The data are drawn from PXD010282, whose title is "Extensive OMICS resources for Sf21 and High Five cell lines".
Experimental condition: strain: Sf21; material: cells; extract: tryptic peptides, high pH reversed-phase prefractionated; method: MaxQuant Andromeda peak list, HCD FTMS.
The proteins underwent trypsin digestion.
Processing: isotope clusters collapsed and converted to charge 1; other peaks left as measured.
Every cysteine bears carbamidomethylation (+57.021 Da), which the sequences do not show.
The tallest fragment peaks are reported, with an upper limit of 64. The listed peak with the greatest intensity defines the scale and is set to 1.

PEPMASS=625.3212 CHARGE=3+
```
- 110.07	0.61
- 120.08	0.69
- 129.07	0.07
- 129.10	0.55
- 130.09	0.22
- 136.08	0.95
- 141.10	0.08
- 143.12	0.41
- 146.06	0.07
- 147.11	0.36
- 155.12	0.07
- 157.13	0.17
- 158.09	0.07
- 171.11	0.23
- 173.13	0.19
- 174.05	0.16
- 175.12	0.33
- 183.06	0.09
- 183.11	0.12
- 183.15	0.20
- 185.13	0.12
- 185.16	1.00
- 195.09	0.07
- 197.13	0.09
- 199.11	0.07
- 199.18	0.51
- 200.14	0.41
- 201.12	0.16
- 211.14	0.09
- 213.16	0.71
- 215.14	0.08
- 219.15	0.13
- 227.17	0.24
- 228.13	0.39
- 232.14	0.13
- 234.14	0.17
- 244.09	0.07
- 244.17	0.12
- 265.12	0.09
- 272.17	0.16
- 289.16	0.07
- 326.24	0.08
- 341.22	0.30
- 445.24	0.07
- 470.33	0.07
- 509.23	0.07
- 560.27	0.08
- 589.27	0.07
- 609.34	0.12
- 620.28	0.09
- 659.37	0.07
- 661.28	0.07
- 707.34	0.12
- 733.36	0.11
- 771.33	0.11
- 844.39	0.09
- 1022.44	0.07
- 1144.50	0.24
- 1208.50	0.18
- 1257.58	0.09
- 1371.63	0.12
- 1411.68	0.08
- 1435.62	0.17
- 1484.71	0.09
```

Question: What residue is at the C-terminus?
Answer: Lysine, i.e. K.

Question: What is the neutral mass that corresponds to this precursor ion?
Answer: By the relation M = (m/z − 1.00728) × 3, M is 1872.942 Da.

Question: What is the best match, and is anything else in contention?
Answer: VLIINLGENHFDM(ox)QSK
Certainty: confident, 99%
Lower-ranked matches: none

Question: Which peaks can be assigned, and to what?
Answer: 110.07 -> H immonium; 120.08 -> F immonium; 129.10 -> y1-H2O; 130.09 -> y1-NH3; 147.11 -> y1; 185.16 -> a2; 213.16 -> b2; 234.14 -> y2; 326.24 -> b3; 341.22 -> internal-IIN; 509.23 -> y4; 560.27 -> y5-CH4SO; 707.34 -> y6-CH4SO; 771.33 -> y6; 844.39 -> y7-CH4SO; 1144.50 -> y10-CH4SO; 1208.50 -> y10; 1257.58 -> y11-CH4SO; 1371.63 -> y12-CH4SO; 1435.62 -> y12; 1484.71 -> y13-CH4SO

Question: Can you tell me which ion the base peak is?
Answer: m/z 185.16 is labelled a2, which refers to the first 2 residues (VL), charge 1+, minus CO.

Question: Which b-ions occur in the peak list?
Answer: b2 and b3.

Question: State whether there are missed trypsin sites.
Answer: Count: 0.